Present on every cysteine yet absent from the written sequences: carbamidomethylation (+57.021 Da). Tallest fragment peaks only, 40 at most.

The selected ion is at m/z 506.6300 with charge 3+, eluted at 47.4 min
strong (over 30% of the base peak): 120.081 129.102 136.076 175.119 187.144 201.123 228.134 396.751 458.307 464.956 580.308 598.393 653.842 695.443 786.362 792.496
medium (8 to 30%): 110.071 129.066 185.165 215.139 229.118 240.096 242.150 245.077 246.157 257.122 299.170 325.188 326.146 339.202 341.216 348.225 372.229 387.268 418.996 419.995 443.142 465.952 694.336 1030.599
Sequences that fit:
  INLQQQPPPLQIK via the M+1 peak (moderate, 70%)
  INLQQQ(deam)PPPLQIK (very weak, 10%)
  INLQ(deam)QQPPPLQIK (very weak, 5%)
Precursor neutral mass: 1516.868 Da (M+1 peak)
Interpreted peaks, assuming the first: y(5) at 598.393, y(6) +P at 695.443, y(6)++ at 348.225, y(7) +P at 792.496, y(7)++ at 396.751, b(2) +IN at 228.134, b(3) +L at 341.216, y(1)-H2O at 129.102, b(5)-NH3 at 580.308, int(PLQ) at 339.202

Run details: The sample was prepared from Homo sapiens. Proteolysis was carried out with trypsin. Fragmented using HCD.